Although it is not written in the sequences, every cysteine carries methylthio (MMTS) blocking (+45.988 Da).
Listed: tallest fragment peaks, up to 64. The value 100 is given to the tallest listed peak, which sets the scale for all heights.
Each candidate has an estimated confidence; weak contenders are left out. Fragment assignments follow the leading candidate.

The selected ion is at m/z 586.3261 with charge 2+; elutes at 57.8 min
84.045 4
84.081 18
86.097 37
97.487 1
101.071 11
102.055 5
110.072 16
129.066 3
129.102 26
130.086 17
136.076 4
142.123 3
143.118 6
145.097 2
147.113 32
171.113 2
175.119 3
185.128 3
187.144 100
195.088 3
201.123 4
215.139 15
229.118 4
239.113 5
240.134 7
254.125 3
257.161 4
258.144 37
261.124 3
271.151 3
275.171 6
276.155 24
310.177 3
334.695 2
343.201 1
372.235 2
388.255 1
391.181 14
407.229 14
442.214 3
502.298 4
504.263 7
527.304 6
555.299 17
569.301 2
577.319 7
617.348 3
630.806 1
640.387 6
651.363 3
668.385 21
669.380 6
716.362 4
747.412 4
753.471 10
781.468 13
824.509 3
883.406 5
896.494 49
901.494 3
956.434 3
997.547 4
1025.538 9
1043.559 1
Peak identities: 896.49 -> b8; 258.14 -> y2-H2O; 86.10 -> immonium L/I; 147.11 -> y1; 129.10 -> y1-H2O; 276.16 -> y2; 668.39 -> b6; 84.08 -> immonium K-NH3; 555.30 -> b5; 130.09 -> y1-NH3; 391.18 -> y3; 781.47 -> b7; 753.47 -> a7; 1025.54 -> b9; 504.26 -> y4; 577.32 -> p-H2O++; 640.39 -> a6; 527.30 -> a5; 102.06 -> immonium E; 84.05 -> immonium E-H2O; 229.12 -> int. LD; 201.12 -> int. LD-CO; 997.55 -> a9; 254.13 -> b2-NH3; 442.21 -> b4; 617.35 -> y5; 901.49 -> y8; 651.36 -> b6-NH3; 271.15 -> b2; 334.70 -> b6++
Candidate peptides:
1) NRGNILLDEK (secure)
PTMs: none
Molecular formula: C49H86N16O17
Calculated monoisotopic mass: 1170.6357 Da
Precursor mass error: +1.7 ppm
Bonds covered: 7 of 9
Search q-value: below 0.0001
Protein's organism: Saccharomyces cerevisiae
Neutral mass: 1170.638 Da
Residues the ladder does not order: N1-R2, G3-N4

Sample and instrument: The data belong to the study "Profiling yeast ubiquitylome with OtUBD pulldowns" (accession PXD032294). The biological material was derived from Saccharomyces cerevisiae. Recorded for this sample: material: whole cell lysate, affinity pulldown eluate; medium: YPD; time: mid-exponential phase. Peptides were produced with trypsin as the protease. The mass spectrometer was Q Exactive.